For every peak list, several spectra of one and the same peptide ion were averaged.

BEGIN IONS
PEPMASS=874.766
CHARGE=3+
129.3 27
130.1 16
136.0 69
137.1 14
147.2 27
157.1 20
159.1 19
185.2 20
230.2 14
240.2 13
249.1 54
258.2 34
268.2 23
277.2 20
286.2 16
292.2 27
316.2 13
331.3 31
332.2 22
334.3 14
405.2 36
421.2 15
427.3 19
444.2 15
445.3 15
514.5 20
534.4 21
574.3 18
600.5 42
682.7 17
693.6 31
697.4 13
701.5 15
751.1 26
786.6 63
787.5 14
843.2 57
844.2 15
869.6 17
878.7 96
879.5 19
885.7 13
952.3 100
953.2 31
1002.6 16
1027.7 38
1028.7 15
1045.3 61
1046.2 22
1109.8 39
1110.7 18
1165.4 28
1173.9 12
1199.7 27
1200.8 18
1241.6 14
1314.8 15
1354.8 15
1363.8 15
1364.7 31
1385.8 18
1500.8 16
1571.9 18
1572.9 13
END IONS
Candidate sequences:
1. IYQEWFALADADGDGRITGPDAIK - confident
PTMs: none | Share of listed intensity explained: 63% | Backbone bonds with an ion: 15 of 23 | Residues whose order the peaks leave open: I1-Y2, G13-D14, G15-I17, T18-D21, A22-I23
Identified fragments: 147.2 (y1 +K); 331.3 (y3 +AI); 701.5 (y7); 1027.7 (y10 +GRI); 514.5 (y10++); 1199.7 (y12 +GD); 1314.8 (y13 +D); 1385.8 (y14 +A); 693.6 (y14++); 1500.8 (y15 +D); 751.1 (y15++); 1571.9 (y16 +A); 786.6 (y16++); 843.2 (y17++ +L); 878.7 (y18++ +A); 952.3 (y19++ +F); 1045.3 (y20++ +W); 697.4 (y20+++); 1109.8 (y21++ +E); 1173.9 (y22++ +Q); 277.2 (b2 +IY); 405.2 (b3 +Q); 534.4 (b4 +E); 869.6 (y18-H2O++); 249.1 (a2); 600.5 (y12++ or y6); 136.0 (imm(Y)); 159.1 (imm(W)); 1028.7 (y10 isotope); 1200.8 (y12 isotope); 1572.9 (y16 isotope)

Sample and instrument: Species of origin: Zea mays. Fragmentation | HCD. Fragment m/z values are accurate only to about 0.5.